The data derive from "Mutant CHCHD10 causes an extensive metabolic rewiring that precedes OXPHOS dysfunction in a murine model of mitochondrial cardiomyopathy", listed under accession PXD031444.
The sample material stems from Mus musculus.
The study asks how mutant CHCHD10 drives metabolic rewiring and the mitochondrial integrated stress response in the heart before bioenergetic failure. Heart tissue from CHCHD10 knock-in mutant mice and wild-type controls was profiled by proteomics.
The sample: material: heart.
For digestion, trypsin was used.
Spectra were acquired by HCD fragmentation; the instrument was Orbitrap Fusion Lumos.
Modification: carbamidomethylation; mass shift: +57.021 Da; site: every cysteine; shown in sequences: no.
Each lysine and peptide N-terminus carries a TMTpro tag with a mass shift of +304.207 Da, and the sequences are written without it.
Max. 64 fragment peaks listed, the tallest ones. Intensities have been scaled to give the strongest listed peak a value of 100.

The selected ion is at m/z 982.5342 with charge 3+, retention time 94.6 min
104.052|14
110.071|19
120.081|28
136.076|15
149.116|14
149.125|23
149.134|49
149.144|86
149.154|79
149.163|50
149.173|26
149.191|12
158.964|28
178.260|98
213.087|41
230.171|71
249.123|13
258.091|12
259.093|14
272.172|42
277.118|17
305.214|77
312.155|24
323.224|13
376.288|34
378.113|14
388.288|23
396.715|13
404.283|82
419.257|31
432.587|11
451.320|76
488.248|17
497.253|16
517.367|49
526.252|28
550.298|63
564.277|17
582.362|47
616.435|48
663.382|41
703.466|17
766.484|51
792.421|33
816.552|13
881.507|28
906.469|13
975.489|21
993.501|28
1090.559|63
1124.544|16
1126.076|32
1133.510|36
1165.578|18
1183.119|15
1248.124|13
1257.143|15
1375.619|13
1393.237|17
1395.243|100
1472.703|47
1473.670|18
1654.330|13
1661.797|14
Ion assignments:
- 451.320: y1
- 582.362: y2
- 766.484: y4
- 881.507: y5
- 1165.578: y19^2
- 404.283: b1
- 517.367: b2
- 616.435: b3
- 703.466: b4
- 816.552: b5
- 1090.559: b18^2
- 1126.076: b19^2
- 376.288: a1
- 104.052: immonium M
- 136.076: immonium Y
- 305.214: intact tag
Sequences that fit:
* VLVSLSAAGRDEGNYLDDALMK	very likely
Mods: only the fixed ones; Mass error: -0.6 ppm; Explained intensity: 31%; Backbone bonds with an ion: 10 of 21; Protein match: Annexin A4 (Anxa4, P97429); Location: 151-172; Precursor neutral mass: 2944.581 Da; Residues the ladder does not order: S6-D17